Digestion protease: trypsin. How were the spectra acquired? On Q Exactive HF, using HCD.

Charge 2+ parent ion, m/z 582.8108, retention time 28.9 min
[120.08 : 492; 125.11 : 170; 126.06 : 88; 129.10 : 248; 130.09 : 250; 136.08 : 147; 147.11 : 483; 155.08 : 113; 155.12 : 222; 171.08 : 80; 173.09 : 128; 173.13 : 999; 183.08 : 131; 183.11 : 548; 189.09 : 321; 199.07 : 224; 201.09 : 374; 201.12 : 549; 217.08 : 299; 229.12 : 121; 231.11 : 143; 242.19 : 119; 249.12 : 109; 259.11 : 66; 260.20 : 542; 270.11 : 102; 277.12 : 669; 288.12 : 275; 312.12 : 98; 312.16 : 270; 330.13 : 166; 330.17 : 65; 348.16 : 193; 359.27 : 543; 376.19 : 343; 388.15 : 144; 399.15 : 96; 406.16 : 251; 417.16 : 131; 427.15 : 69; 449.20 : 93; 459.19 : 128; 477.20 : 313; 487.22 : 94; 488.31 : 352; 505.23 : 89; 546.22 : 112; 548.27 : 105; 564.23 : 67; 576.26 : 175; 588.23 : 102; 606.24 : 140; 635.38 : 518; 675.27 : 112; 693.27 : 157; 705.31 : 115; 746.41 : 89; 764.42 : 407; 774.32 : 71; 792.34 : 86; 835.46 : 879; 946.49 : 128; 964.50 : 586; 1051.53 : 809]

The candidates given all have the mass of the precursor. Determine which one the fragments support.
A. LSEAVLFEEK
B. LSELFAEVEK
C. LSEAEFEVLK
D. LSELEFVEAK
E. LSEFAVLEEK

The answer is C. Count of matched b and y ions: 7 for A, 6 for B, 11 for C, 6 for D and 7 for E.

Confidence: confident, 99%
Labelled peaks: y1 = 147.11 | y2 = 260.20 | y3 = 359.27 | y4 = 488.31 | y5 = 635.38 | y6 = 764.42 | y7 = 835.46 | y8 = 964.50 | y9 = 1051.53 | b2 = 201.12 | b3 = 330.17 | y1-H2O = 129.10 | y1-NH3 = 130.09 | y2-H2O = 242.19 | y6-H2O = 746.41 | y8-H2O = 946.49 | b2-H2O = 183.11 | b3-H2O = 312.16 | a2 = 173.13 | int(EA-CO) = 173.09 | int(EA-H2O) = 183.08 | int(SE-CO) = 189.09 | int(SE-H2O) = 199.07 | int(EA) = 201.09 | int(SE) = 217.08 | int(EV) = 229.12 | int(EF-CO) = 249.12 | int(EF-H2O) = 259.11 | int(SEA-H2O) = 270.11 | int(EF) = 277.12 | int(SEA) = 288.12 | int(EAE-H2O) = 312.12 | int(EAE) = 330.13 | int(AEF) = 348.16 | int(FEV) = 376.19 | int(EFE-H2O) = 388.15 | int(EFE) = 406.16 | int(SEAE) = 417.16 | int(EAEF) = 477.20 | int(EFEV) = 505.23 | immonium F = 120.08